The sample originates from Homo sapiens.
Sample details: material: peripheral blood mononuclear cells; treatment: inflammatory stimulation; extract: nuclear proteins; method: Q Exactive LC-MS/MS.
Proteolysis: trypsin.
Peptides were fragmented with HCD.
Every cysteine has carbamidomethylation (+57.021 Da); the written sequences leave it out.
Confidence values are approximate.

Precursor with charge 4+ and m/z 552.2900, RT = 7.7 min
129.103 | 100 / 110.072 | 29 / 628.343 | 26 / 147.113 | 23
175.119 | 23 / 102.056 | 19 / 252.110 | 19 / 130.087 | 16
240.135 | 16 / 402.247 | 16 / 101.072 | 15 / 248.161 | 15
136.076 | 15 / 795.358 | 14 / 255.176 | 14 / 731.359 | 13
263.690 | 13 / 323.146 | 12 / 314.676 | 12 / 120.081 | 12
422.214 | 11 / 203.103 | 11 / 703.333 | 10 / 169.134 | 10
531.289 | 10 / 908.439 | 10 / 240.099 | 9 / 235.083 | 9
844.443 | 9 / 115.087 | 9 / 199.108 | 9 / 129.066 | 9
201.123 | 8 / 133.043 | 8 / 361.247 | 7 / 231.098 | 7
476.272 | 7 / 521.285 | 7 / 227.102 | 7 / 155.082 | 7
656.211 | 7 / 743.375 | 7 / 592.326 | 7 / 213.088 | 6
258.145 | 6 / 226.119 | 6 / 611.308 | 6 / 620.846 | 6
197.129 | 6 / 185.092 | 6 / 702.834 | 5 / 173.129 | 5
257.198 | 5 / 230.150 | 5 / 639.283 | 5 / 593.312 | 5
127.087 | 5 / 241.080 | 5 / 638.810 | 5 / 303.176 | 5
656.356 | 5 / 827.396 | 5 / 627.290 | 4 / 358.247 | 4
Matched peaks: [(101.072, "Q immonium"), (102.056, "E immonium"), (129.103, "b2++"), (130.087, "y1-NH3+"), (147.113, "y1+"), (230.150, "y2-H2O+"), (248.161, "y2+"), (257.198, "b2+"), (358.247, "b3+"), (361.247, "y3+"), (476.272, "y4+"), (521.285, "b9++"), (638.810, "y11-H2O++"), (702.834, "y12-H2O++"), (703.333, "y12-NH3++"), (731.359, "y7-CH4SO+"), (795.358, "y7+"), (844.443, "y8-CH4SO+"), (908.439, "y8+")]
Possible sequences:
1) KKTPVTEQEEKLGM(ox)DDLTK [almost certain, 99%]
Modifications: oxidation on M14
Formula: C93H160N24O35S
Monoisotopic mass: 2205.1199 Da
Precursor mass error: +5.0 ppm
From protein: Sister chromatid cohesion protein PDS5 homolog B (PDS5B, Q9NTI5)
Residues: 1218-1236
Organism: Homo sapiens
Measured neutral mass: 2205.131 Da
Order not shown by the fragments: P4-E9, E10-K11, G13-D15